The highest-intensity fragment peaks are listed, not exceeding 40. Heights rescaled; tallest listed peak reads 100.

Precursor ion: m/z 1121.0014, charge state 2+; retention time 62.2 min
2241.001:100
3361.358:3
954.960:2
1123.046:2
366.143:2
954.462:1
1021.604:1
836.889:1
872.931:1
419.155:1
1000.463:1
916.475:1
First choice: NQTHYIYGIVSWGDNC(+57.02)GEK 60%; alternatively something unlisted 40%
What each peak is:
2241.001: p

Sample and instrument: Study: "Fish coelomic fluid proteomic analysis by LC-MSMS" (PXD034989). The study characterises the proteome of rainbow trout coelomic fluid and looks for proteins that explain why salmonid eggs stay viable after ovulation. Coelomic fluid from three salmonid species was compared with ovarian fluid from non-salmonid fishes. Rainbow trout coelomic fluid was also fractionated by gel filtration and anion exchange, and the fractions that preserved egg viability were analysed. Proteins were subjected to digestion with trypsin. The experiment used timsTOF Pro as its mass spectrometer.